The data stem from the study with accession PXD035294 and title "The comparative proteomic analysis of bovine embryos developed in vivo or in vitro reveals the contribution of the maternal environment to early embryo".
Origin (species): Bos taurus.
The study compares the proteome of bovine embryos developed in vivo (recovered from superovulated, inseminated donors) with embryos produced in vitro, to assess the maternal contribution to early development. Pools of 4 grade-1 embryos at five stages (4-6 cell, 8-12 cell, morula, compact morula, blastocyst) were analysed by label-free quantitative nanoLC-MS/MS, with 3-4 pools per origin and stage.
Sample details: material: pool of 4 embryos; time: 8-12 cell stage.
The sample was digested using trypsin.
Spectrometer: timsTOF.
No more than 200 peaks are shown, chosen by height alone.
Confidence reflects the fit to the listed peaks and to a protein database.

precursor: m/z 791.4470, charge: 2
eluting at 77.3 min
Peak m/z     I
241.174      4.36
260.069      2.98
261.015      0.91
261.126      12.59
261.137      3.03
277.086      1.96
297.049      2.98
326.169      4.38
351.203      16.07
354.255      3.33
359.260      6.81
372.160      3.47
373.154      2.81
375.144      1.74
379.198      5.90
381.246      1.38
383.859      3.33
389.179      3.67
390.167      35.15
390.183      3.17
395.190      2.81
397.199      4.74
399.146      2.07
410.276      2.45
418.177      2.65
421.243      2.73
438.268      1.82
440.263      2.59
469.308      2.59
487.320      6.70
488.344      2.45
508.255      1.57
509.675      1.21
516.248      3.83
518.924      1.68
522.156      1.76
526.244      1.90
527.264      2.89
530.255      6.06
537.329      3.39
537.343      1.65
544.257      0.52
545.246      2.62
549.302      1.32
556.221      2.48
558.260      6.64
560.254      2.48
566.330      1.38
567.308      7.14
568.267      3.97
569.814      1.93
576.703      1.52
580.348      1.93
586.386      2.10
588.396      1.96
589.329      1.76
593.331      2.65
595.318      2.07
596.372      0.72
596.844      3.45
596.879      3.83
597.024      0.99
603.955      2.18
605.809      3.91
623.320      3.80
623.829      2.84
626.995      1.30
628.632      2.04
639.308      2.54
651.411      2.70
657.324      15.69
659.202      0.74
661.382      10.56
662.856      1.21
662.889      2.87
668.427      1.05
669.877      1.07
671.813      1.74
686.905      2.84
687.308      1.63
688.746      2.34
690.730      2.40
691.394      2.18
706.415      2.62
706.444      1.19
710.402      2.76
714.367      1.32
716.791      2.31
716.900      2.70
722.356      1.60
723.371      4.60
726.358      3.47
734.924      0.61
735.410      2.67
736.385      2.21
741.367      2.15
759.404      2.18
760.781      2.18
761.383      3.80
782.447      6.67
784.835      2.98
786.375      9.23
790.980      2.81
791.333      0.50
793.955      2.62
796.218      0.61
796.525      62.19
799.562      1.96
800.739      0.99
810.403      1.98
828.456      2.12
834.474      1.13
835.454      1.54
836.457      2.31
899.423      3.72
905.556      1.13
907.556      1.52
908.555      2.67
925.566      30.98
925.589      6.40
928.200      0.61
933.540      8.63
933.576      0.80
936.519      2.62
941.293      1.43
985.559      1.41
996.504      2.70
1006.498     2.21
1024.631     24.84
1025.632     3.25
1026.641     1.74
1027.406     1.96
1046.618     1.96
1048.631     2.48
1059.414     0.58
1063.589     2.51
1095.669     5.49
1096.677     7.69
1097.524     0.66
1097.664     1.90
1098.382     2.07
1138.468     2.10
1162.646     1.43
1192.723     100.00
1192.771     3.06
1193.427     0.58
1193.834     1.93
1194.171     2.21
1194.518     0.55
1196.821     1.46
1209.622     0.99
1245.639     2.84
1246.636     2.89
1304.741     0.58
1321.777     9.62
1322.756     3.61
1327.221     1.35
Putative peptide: LM(ox)EPAVEPLVQVLK
ID confidence: 99%
Modified residues: oxidation on M2
Formula: C72H124N16O21S
Bonds covered: 9 of 13
Protein match: Malonyl-CoA-acyl carrier protein transacylase, mitochondrial (MCAT, E1BPG0)
Neutral mass: 1580.879 Da
Order not shown by the fragments: L1-M2, P8-L9, V12-K14
Labelled peaks: y3 359.260; y4 487.320; y5 586.386; y7 796.525; y8 925.566; y9 1024.631; y10 1095.669; y11 1192.723; y12 1321.777; y12^2 661.382; b2 261.126; b3 390.167; b5 558.260; b6 657.324; b7 786.375; b9 996.504; y4-H2O 469.308; y8-H2O 907.556; y8-NH3 908.555; y12-NH3 1304.741; b3-CH4SO 326.169; b3-H2O 372.160; b6-H2O 639.308; precursor-H2O^2 782.447; int M(ox)E 277.086; int PLVQ 438.268; y9 M+1 1025.632; y9 M+2 1026.641